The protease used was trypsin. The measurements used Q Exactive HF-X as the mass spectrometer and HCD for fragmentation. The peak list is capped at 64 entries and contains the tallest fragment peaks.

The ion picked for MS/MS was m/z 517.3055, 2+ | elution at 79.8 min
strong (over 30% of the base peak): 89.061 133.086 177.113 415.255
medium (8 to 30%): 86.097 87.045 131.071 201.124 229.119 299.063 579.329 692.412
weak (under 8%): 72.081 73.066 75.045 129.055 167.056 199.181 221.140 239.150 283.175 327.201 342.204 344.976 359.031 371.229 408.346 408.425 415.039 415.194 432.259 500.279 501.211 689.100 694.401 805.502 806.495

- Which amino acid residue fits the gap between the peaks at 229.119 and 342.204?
  The residue matching the gap of 113.085 is leucine or isoleucine (L/I), residue mass 113.084.

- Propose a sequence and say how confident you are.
  DLILFSAVR [0.99]

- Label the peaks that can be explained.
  [(201.124, "a2"), (86.097, "imm. L/I"), (692.412, "y6"), (229.119, "b2"), (579.329, "y5"), (342.204, "b3"), (805.502, "y7"), (432.259, "y4"), (72.081, "imm. V")]

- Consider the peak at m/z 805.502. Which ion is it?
  m/z 805.502 is labelled y7, which refers to the last 7 residues (ILFSAVR), charge 1+.

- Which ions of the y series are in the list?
  y4, y5, y6 and y7.

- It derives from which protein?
  Erythrocyte membrane-associated antigen (PF3D7_0703500, Q8IC35), residues 2145 to 2153.